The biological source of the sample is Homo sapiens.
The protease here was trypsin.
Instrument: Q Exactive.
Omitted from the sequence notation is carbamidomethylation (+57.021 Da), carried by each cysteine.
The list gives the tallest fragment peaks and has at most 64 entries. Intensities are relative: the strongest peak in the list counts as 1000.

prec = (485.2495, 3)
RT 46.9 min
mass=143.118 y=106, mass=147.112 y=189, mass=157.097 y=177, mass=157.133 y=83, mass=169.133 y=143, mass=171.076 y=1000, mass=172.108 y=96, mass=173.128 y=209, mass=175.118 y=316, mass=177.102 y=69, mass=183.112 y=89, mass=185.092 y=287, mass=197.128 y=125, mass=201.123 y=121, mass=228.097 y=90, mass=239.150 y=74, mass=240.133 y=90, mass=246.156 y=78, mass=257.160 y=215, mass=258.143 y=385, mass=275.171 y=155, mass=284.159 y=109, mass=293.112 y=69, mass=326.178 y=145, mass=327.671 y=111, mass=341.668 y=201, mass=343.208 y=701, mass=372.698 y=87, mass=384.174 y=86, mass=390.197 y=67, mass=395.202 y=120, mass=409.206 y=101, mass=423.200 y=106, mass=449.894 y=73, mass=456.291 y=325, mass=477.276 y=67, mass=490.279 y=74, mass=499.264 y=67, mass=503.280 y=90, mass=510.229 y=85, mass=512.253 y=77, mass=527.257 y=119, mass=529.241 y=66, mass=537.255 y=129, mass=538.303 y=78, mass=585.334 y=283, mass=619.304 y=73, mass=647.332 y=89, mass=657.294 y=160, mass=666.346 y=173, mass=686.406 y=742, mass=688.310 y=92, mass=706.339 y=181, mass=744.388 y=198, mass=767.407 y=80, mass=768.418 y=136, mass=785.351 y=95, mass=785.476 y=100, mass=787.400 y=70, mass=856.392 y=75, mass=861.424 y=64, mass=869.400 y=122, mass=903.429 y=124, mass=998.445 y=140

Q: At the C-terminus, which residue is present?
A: R, arginine.

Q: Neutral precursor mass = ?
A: 1452.727 Da, where the mass equals 3 times (m/z − 1.00728).

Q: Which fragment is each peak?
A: 343.208 -> y3; 456.291 -> y4; 175.118 -> y1; 585.334 -> y5; 706.339 -> b6; 326.178 -> y3-NH3; 998.445 -> b8; 869.400 -> b7; 172.108 -> y3²⁺; 246.156 -> y2; 619.304 -> b5

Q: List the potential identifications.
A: KPTYESYELPAR [0.99]

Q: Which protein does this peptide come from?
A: Copper-transporting ATPase 1 (ATP7A, Q04656), residues 1412 to 1423.